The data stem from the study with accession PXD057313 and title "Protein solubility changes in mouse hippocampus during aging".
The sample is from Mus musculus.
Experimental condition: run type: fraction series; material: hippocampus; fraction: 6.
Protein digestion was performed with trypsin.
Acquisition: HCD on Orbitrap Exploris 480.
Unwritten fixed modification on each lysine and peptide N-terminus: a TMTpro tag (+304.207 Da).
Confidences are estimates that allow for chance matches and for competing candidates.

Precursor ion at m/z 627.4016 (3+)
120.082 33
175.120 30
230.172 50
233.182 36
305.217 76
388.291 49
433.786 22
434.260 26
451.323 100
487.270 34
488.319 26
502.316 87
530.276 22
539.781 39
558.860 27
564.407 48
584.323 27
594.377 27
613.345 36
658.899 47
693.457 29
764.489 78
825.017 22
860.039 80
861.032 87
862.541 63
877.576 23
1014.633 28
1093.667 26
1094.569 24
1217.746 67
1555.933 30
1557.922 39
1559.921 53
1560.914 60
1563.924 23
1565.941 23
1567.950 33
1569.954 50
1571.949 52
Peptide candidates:
1) EKHLAELK, secure
Molecular formula: C67[13C]21H149N15[15N]6O22
Precursor mass error: +6.2 ppm
Share of listed intensity explained: 36%
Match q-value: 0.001
Species: Mus musculus
Observed mass: 1879.183 Da
Stretches of unproven order: none
Peak labels:
120.082 33 n/a
175.120 30 n/a
230.172 50 n/a
233.182 36 n/a
305.217 76 cleaved tag
388.291 49 n/a
433.786 22 b2 2+
434.260 26 b1
451.323 100 y1
487.270 34 n/a
488.319 26 n/a
502.316 87 b3 2+
530.276 22 n/a
539.781 39 n/a
558.860 27 b4 2+
564.407 48 y2
584.323 27 n/a
594.377 27 b5 2+
613.345 36 n/a
658.899 47 b6 2+
693.457 29 y3
764.489 78 y4
825.017 22 n/a
860.039 80 n/a
861.032 87 n/a
862.541 63 n/a
877.576 23 y5
1014.633 28 y6
1093.667 26 n/a
1094.569 24 n/a
1217.746 67 n/a
1555.933 30 n/a
1557.922 39 n/a
1559.921 53 n/a
1560.914 60 n/a
1563.924 23 n/a
1565.941 23 n/a
1567.950 33 n/a
1569.954 50 n/a
1571.949 52 n/a